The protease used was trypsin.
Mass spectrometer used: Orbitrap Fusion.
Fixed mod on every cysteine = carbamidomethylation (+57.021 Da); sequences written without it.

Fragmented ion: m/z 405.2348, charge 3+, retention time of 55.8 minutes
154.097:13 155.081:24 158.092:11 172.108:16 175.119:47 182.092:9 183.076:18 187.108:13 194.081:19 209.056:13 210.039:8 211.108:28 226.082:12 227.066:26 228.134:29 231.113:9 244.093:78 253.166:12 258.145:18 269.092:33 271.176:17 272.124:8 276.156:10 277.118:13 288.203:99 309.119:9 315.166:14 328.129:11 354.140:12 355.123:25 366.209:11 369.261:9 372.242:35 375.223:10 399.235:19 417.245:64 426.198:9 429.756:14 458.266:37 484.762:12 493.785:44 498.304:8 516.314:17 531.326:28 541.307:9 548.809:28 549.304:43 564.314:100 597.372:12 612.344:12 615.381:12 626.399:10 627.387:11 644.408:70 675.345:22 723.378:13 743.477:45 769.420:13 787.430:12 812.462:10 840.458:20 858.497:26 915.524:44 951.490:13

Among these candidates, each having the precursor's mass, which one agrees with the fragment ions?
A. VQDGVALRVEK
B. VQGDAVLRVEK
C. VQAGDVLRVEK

Answer C: VQAGDVLRVEK.

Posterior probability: 0.99
Peak annotations: 211.11 b2-NH3+, 228.13 b2+, 244.09 internal-AGD, 258.15 y2-H2O+, 271.18 a3+, 272.12 internal-GDV, 276.16 y2+, 369.26 internal-VLR, 372.24 y6++, 375.22 y3+, 399.24 precursor-H2O+++, 429.76 y7++, 458.27 y8++, 493.79 y9++, 498.30 internal-LRVE, 531.33 y4+, 548.81 y10-H2O++, 549.30 y10-NH3++, 626.40 y5-H2O+, 627.39 y5-NH3+, 644.41 y5+, 743.48 y6+, 858.50 y7+, 915.52 y8+